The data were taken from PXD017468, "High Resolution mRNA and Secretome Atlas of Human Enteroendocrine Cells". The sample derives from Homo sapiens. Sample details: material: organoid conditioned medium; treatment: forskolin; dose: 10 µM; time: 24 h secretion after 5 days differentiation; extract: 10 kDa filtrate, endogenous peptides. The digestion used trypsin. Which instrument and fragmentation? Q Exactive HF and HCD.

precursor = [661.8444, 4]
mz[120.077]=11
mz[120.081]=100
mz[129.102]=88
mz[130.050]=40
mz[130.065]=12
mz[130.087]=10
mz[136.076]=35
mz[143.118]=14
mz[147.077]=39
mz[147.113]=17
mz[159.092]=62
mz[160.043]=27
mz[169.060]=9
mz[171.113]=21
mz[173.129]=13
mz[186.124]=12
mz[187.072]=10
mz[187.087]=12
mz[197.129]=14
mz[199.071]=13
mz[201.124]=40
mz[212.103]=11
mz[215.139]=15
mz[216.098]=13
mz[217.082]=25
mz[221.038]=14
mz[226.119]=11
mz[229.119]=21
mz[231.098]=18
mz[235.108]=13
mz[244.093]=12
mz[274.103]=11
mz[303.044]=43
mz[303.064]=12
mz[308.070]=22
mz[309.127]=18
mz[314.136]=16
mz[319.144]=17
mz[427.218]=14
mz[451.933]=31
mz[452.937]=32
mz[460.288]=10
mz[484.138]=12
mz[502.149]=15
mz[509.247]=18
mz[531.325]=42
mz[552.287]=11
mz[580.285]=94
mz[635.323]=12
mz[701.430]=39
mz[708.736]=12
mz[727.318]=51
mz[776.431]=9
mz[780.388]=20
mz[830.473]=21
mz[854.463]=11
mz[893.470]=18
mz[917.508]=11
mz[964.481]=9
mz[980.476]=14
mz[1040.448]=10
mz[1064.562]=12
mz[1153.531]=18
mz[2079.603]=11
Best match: [Gln->pyro-Glu]-QRPSGAM[Oxidation]PSEIKGLEFSEGLAQGKK (confidence 99%)
Chemical formula: C114H186N32O38S
Precursor error: +6.0 ppm
Matched intensity: 41%
Protein match: Noggin (NOG, Q13253)
Neutral mass: 2643.348 Da
Interpreted peaks: 120.081 (imm F), 580.285 (b6), 129.102 (y1-H2O), 727.318 (b7), 531.325 (y5), 701.430 (y7), 830.473 (y8), 509.247 (b5), 1153.531 (b11), 147.113 (y1), 314.136 (int PSE), 427.218 (int PSEI), 216.098 (int SGA), 917.508 (y9), 274.103 (int SEG), 552.287 (a6), 1040.448 (b10), 130.087 (y1-NH3), 460.288 (y4)